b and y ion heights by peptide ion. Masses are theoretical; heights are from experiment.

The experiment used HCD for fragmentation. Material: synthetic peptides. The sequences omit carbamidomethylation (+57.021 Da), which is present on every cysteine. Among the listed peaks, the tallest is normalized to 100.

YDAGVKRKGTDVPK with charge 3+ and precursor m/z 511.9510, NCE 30
147.113 7 y1
244.166 48 y2
279.098 39 b2
343.234 23 y3
350.135 5 b3
407.156 2 b4
450.767 2 y8++
458.261 5 y4
514.814 11 y9++
592.859 36 y11++
596.309 36 b11++
628.378 100 y12++
645.844 57 b12++
685.891 84 y13++
694.370 7 b13++

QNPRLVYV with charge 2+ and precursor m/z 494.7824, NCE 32
118.086 28 y1
243.109 11 b2
281.150 44 y2
354.711 4 b6++
436.243 12 b7++
496.263 5 b4
609.347 11 b5
708.415 44 b6
746.456 100 y6
860.499 15 y7
871.478 19 b7

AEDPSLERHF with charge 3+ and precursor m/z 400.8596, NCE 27
166.086 7 y1
201.087 21 b2
303.145 3 y2
316.114 3 b3
351.190 2 y5++
394.706 7 y6++
443.233 100 y7++
459.246 7 y3
500.746 33 y8++
565.267 11 y9++
588.289 15 y4
701.373 15 y5
788.405 26 y6
885.458 6 y7

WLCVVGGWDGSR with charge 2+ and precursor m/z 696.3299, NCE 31
175.119 5 y1
300.171 31 b2
319.172 33 y3
434.199 5 y4
460.201 33 b3
546.748 4 y10++
559.270 9 b4
620.279 4 y5
658.338 3 b5
677.300 16 y6
734.322 89 y7
833.390 91 y8
932.458 49 y9
1092.489 100 y10
1205.573 14 y11

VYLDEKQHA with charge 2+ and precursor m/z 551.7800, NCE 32
227.114 26 y2
263.139 74 b2
355.172 18 y3
364.172 12 y6++
420.714 47 y7++
483.267 10 y4
502.246 66 y8++
612.310 21 y5
727.337 89 y6
840.421 100 y7
1003.484 26 y8

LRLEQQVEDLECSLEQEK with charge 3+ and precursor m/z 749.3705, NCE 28
147.113 14 y1
270.192 8 b2
276.155 14 y2
320.692 8 b5++
383.277 2 b3
384.722 36 b6++
404.214 19 y3
434.256 25 b7++
447.205 22 y7++
498.777 13 b8++
511.727 6 y8++
512.319 15 b4
533.257 41 y4
556.291 48 b9++
568.269 6 y9++
612.833 12 b10++
640.378 22 b5
646.341 23 y5
677.354 12 b11++
690.303 2 y11++
733.373 53 y6
757.369 3 b12++
768.436 66 b6
800.885 3 b13++
867.505 36 b7
893.403 100 y7
921.949 1 b15++
996.547 21 b8
1022.446 60 y8
1050.499 3 b17++
1111.574 54 b9
1135.530 13 y9
1224.658 14 b10
1250.557 24 y10
1353.701 15 b11
1379.599 18 y11
1478.668 1 y12

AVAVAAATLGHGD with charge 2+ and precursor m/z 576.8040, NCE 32
171.113 69 b2
242.150 100 b3
328.125 25 y3
341.218 19 b4
385.147 28 y4
406.698 1 y9++
412.255 8 b5
483.293 5 b6
498.231 15 y5
554.330 1 b7
599.278 21 y6
655.377 1 b8
670.315 28 y7
741.353 40 y8
812.390 71 y9
911.458 19 y10
982.495 32 y11

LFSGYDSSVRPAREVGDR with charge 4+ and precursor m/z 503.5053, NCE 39
175.119 54 y1
261.160 9 b2
347.167 3 y3
385.551 1 y10+++
414.562 1 y11+++
443.573 55 y12+++
446.236 7 y4
450.238 14 y8++
481.915 6 y13+++
536.269 7 y14+++
555.276 21 y15+++
555.618 17 b15+++
574.625 2 b16+++
575.278 7 y5
584.287 100 y16+++
633.310 19 y17+++
664.855 3 y12++
718.868 1 b13++
722.369 2 y13++
783.389 2 b14++
832.411 2 y15++
832.923 2 b15++
875.927 2 y16++

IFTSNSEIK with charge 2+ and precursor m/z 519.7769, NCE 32
147.113 5 y1
260.197 11 y2
261.160 20 b2
362.207 2 b3
389.239 2 y3
463.235 1 y8++
476.271 5 y4
590.314 6 y5
677.346 20 y6
778.394 100 y7
925.463 33 y8

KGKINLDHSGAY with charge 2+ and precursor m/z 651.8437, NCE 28
182.081 16 y1
186.124 4 b2
253.118 7 y2
314.219 5 b3
397.172 6 y4
427.303 6 b4
453.761 11 b8++
497.277 25 b9++
525.788 39 b10++
534.231 17 y5
541.346 3 b5
559.285 8 y10++
561.307 100 b11++
587.796 10 y11++
649.258 6 y6
654.430 10 b6
762.342 6 y7
769.457 16 b7
876.385 15 y8
906.516 22 b8
989.469 13 y9
993.548 9 b9
1117.564 5 y10
1121.606 3 b11
1174.585 13 y11

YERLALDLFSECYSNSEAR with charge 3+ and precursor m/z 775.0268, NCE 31
175.119 11 y1
246.156 23 y2
293.113 1 b2
375.199 6 y3
413.688 2 y7++
431.227 14 b7++
449.214 5 b3
462.231 17 y4
487.769 8 b8++
493.703 7 y8++
561.303 3 b9++
562.298 4 b4
576.274 26 y5
604.819 3 b10++
633.336 9 b5
663.306 86 y6
746.420 12 b6
826.369 72 y7
861.446 100 b7
974.531 69 b8
986.400 68 y8
1115.442 28 y9
1121.599 32 b9
1202.474 45 y10
1208.631 9 b10
1337.674 15 b11
1349.543 9 y11
1497.704 3 b12

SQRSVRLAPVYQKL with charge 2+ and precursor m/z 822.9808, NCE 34
216.098 6 b2
260.197 36 y2
372.199 12 b3
388.255 5 y3
459.231 5 b4
547.825 12 b10++
551.319 13 y4
629.357 12 b11++
693.386 17 b12++
714.401 8 b6
747.440 11 y6
757.434 100 b13++
818.477 5 y7
898.522 6 b8
1186.731 6 y10
1257.706 8 b11
1273.763 11 y11
1385.765 5 b12

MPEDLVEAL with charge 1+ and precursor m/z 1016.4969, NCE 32
132.102 3 y1
229.101 7 b2
358.143 24 b3
473.170 100 b4
586.254 57 b5
685.323 18 b6
814.365 11 b7
885.402 2 b8